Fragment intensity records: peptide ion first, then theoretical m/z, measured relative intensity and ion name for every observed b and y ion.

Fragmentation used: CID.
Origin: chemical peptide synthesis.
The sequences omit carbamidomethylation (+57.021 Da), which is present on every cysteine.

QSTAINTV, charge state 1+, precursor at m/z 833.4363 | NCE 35
333.177|12.19% = y3
388.183|26.83% = b4
446.261|12.19% = y4
501.267|100.00% = b5
517.298|12.19% = y5
615.310|53.66% = b6
618.346|29.27% = y6
705.378|2.44% = y7
716.357|56.10% = b7

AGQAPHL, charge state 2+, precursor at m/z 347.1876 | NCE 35
129.066|18.01% = b2
132.102|2.00% = y1
257.124|34.01% = b3
269.161|15.00% = y2
281.640|4.00% = b6++
283.158|93.99% = y5++
311.669|10.00% = y6++
328.162|27.00% = b4
366.214|42.99% = y3
425.214|2.00% = b5
437.251|100.00% = y4
562.273|3.00% = b6
565.309|23.00% = y5
622.331|14.00% = y6

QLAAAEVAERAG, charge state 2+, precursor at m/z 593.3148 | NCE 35
242.150|4.00% = b2
303.178|6.00% = y3
313.187|4.00% = b3
384.224|3.00% = b4
432.220|9.00% = y4
437.225|1.00% = y9++
455.261|3.00% = b5
472.743|2.00% = y10++
503.257|20.00% = y5
520.280|40.99% = b10++
529.285|2.00% = y11++
555.799|37.01% = b11++
584.304|100.00% = b6
602.326|14.00% = y6
683.372|5.00% = b7
731.368|15.00% = y7
754.409|4.00% = b8
802.405|13.00% = y8
873.442|7.00% = y9
883.452|3.00% = b9
944.480|12.00% = y10

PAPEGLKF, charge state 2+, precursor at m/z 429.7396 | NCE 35
166.086|7.00% = y1
169.097|35.01% = b2
294.181|6.00% = y2
345.695|48.00% = y6++
347.200|2.00% = b7++
381.213|5.00% = y7++
395.193|6.00% = b4
407.265|4.00% = y3
464.287|5.00% = y4
565.298|16.00% = b6
593.329|2.00% = y5
690.382|100.00% = y6
693.393|11.00% = b7
761.419|4.00% = y7

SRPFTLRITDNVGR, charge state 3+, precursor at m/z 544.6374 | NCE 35
175.119|4.00% = y1
232.140|2.00% = y2
244.140|17.00% = b2
331.209|4.00% = y3
341.193|1.00% = b3
351.700|2.00% = b6++
429.751|15.00% = b7++
445.252|79.00% = y4
465.759|3.00% = y8++
486.293|1.00% = b8++
488.262|5.00% = b4
522.301|7.00% = y9++
536.817|2.00% = b9++
560.279|10.00% = y5
572.825|15.00% = y10++
589.309|6.00% = b5
594.330|68.02% = b10++
646.359|11.00% = y11++
651.352|25.00% = b11++
661.326|18.01% = y6
694.886|100.00% = y12++
700.886|15.00% = b12++
702.393|9.00% = b6
729.397|31.01% = b13++
774.410|17.00% = y7

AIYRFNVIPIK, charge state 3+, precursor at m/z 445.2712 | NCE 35
185.128|6.00% = b2
357.250|5.00% = y3
383.206|1.00% = b6++
432.740|3.00% = b7++
470.334|2.00% = y4
489.282|2.00% = b8++
493.811|1.00% = y8++
575.343|100.00% = y9++
631.885|2.00% = y10++
864.473|2.00% = b7